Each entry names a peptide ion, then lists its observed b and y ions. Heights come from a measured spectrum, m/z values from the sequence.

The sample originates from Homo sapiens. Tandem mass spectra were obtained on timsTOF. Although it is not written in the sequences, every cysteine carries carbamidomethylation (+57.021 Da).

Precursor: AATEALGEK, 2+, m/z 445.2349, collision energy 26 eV
	mz 333.177 abund 950 <y3>
	mz 446.261 abund 697 <y4>
	mz 517.298 abund 706 <y5>
	mz 646.341 abund 428 <y6>
	mz 747.388 abund 1000 <y7>
	mz 818.425 abund 386 <y8>

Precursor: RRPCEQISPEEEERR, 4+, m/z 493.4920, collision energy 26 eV
	mz 230.635 abund 1000 <y3++>
	mz 313.210 abund 388 <b2>
	mz 350.171 abund 849 <b5++>
	mz 359.678 abund 957 <y5++>
	mz 410.262 abund 468 <b3>
	mz 414.201 abund 755 <b6++>
	mz 460.263 abund 633 <y3>
	mz 472.725 abund 834 <y7++>
	mz 514.259 abund 547 <b8++>
	mz 516.241 abund 892 <y8++>
	mz 572.783 abund 590 <y9++>
	mz 589.305 abund 496 <y4>
	mz 627.306 abund 640 <b10++>
	mz 636.813 abund 777 <y10++>
	mz 691.828 abund 662 <b11++>
	mz 699.336 abund 360 <b5>
	mz 701.334 abund 245 <y11++>
	mz 756.349 abund 669 <b12++>
	mz 820.870 abund 611 <b13++>

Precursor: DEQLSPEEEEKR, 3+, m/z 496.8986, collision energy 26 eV
	mz 245.077 abund 396 <b2>
	mz 281.153 abund 383 <y4++>
	mz 303.214 abund 295 <y2>
	mz 373.135 abund 452 <b3>
	mz 432.257 abund 277 <y3>
	mz 458.722 abund 1000 <y7++>
	mz 502.238 abund 590 <y8++>
	mz 558.780 abund 594 <y9++>
	mz 561.299 abund 406 <y4>
	mz 573.251 abund 350 <b5>
	mz 622.810 abund 359 <y10++>
	mz 670.304 abund 175 <b6>
	mz 690.342 abund 452 <y5>
	mz 819.384 abund 304 <y6>
	mz 916.437 abund 581 <y7>
	mz 1003.469 abund 369 <y8>
	mz 1116.553 abund 180 <y9>

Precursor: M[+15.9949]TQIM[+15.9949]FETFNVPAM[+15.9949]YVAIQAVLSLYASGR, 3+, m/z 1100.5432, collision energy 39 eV
	mz 390.210 abund 531 <y4>
	mz 553.273 abund 407 <y5>
	mz 639.364 abund 1000 <y12++>
	mz 666.357 abund 386 <y6>
	mz 753.389 abund 503 <y7>
	mz 784.337 abund 524 <b6>
	mz 866.473 abund 414 <y8>
	mz 965.541 abund 435 <y9>
	mz 1014.427 abund 379 <b8>
	mz 1036.579 abund 386 <y10>
	mz 1161.495 abund 338 <b9>
	mz 1277.721 abund 393 <y12>
	mz 1405.698 abund 545 <y25++>

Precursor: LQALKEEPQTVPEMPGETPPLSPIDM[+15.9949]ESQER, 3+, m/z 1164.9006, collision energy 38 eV
	mz 519.252 abund 456 <y4>
	mz 619.343 abund 762 <b11++>
	mz 757.861 abund 680 <y13++>
	mz 797.911 abund 755 <b14++>
	mz 812.451 abund 442 <b7>
	mz 949.944 abund 653 <y17++>
	mz 989.993 abund 1000 <b18++>
	mz 1015.464 abund 544 <y18++>
	mz 1120.494 abund 313 <y9>
	mz 1128.512 abund 605 <y20++>
	mz 1143.588 abund 612 <b21++>
	mz 1237.679 abund 381 <b11>
	mz 1514.716 abund 170 <y13>
	mz 1615.763 abund 490 <y14>

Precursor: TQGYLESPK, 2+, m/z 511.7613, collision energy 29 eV
	mz 244.166 abund 383 <y2>
	mz 331.198 abund 298 <y3>
	mz 460.240 abund 407 <y4>
	mz 573.324 abund 359 <y5>
	mz 736.388 abund 734 <y6>
	mz 793.409 abund 1000 <y7>
	mz 921.468 abund 222 <y8>

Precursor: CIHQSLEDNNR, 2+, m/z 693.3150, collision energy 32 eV
	mz 403.205 abund 1000 <y3>
	mz 539.240 abund 893 <b4>
	mz 647.274 abund 398 <y5>
	mz 760.358 abund 534 <y6>
	mz 847.390 abund 543 <y7>
	mz 975.449 abund 107 <y8>

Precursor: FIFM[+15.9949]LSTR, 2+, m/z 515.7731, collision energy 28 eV
	mz 363.199 abund 385 <y3>
	mz 408.228 abund 423 <b3>
	mz 476.283 abund 540 <y4>
	mz 623.318 abund 235 <y5>
	mz 770.387 abund 1000 <y6>
	mz 883.471 abund 413 <y7>

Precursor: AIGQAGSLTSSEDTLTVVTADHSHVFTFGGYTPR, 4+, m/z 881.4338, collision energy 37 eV
	mz 370.208 abund 261 <b4>
	mz 441.246 abund 739 <b5>
	mz 650.326 abund 64 <y6>
	mz 797.394 abund 395 <y7>
	mz 896.924 abund 516 <y16++>
	mz 898.442 abund 465 <y8>
	mz 946.458 abund 1000 <y17++>
	mz 995.992 abund 669 <y18++>
	mz 1045.510 abund 287 <y9>
	mz 1046.516 abund 567 <y19++>
	mz 1078.029 abund 529 <b22++>
	mz 1102.537 abund 146 <b12>
	mz 1103.058 abund 446 <y20++>
	mz 1144.579 abund 64 <y10>
	mz 1318.612 abund 663 <b14>

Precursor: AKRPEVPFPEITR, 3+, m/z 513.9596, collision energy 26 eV
	mz 276.167 abund 370 <y2>
	mz 308.177 abund 317 <y5++>
	mz 341.206 abund 44 <b6++>
	mz 389.251 abund 295 <y3>
	mz 389.732 abund 449 <b7++>
	mz 430.237 abund 793 <y7++>
	mz 463.266 abund 454 <b8++>
	mz 479.771 abund 560 <y8++>
	mz 518.293 abund 520 <y4>
	mz 582.336 abund 300 <b5>
	mz 615.346 abund 1000 <y5>
	mz 681.404 abund 379 <b6>
	mz 762.414 abund 418 <y6>
	mz 859.467 abund 256 <y7>
	mz 925.525 abund 357 <b8>
	mz 958.536 abund 150 <y8>

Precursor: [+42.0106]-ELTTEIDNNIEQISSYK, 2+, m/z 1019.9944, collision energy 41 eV
	mz 285.145 abund 522 <b2>
	mz 310.176 abund 728 <y2>
	mz 386.192 abund 141 <b3>
	mz 397.208 abund 402 <y3>
	mz 484.240 abund 489 <y4>
	mz 487.240 abund 543 <b4>
	mz 597.324 abund 630 <y5>
	mz 616.282 abund 435 <b5>
	mz 725.383 abund 446 <y6>
	mz 729.367 abund 1000 <b6>
	mz 844.393 abund 375 <b7>
	mz 854.425 abund 739 <y7>
	mz 958.436 abund 250 <b8>
	mz 967.509 abund 114 <y8>
	mz 1072.479 abund 609 <b9>
	mz 1081.552 abund 277 <y9>
	mz 1185.563 abund 745 <b10>
	mz 1195.595 abund 228 <y10>
	mz 1310.622 abund 592 <y11>
	mz 1314.606 abund 207 <b11>
	mz 1423.706 abund 304 <y12>
	mz 1442.665 abund 424 <b12>
	mz 1552.749 abund 255 <y13>
	mz 1555.749 abund 234 <b13>